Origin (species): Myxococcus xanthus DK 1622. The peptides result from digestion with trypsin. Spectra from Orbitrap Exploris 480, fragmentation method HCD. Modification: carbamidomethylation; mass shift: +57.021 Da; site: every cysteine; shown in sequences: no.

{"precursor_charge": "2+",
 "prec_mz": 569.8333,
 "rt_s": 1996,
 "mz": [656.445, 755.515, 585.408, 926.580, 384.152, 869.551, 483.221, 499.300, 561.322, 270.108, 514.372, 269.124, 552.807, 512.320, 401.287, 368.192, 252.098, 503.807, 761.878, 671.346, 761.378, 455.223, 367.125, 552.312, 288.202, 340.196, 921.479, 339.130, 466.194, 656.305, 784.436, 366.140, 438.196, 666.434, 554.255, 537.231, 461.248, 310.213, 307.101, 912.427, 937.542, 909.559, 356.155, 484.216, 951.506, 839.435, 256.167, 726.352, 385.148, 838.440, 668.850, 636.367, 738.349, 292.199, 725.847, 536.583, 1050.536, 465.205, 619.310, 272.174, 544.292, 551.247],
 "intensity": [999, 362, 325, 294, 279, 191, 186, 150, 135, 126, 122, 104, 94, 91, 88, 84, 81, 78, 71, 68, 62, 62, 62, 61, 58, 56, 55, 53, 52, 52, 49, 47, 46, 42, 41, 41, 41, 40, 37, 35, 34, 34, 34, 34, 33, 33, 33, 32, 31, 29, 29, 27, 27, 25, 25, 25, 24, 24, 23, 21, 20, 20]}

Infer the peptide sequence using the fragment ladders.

Neutral precursor mass: 1137.652 Da, from m/z 569.8333 at charge 2+.

The y ions, taken from the C-terminus, build up from water plus a proton (19.018):
y2 288.202: +269.184 = a gap that fits L/I + R (order open)
y3 401.287: +113.085 = L/I
y4 514.372: +113.085 = L/I
y5 585.408: +71.036 = A
y6 656.445: +71.037 = A
y7 755.515: +99.070 = V
y8 869.551: +114.036 = N
y9 926.580: +57.029 = G
Remaining mass between the last y ion and MH+: 212.08 = a gap that fits D + P (order open)

With a proton (1.007) as the starting point, the b ladder from the N-terminus reads:
b? 270.108: +269.101 = a gap, not read here
b? 384.152: +114.044 = N
b? 483.221: +99.069 = V
b? 554.255: +71.034 = A

Sequence with mass gaps: {212.08}GNVAALL{269.184}. I and L are not distinguished.

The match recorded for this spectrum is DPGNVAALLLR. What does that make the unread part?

Gap 212.08 -> DP (212.080)
Gap 269.184 -> LR (269.185)
The peptide's calculated mass is 1137.651 Da.

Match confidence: 0.99
Assignments:
252.10,b3-H2O
256.17,int. AAL
269.12,int. PGN
270.11,b3
288.20,y2
356.16,a4
366.14,b4-H2O
367.13,b4-NH3
368.19,int. PGNV
384.15,b4
401.29,y3
455.22,a5
465.21,b5-H2O
466.19,b5-NH3
483.22,b5
503.81,y10-NH3 2+
512.32,y10 2+
514.37,y4
537.23,b6-NH3
554.26,b6
561.32,precursor-NH3 2+
585.41,y5
656.45,y6
755.52,y7
869.55,y8
909.56,y9-NH3
926.58,y9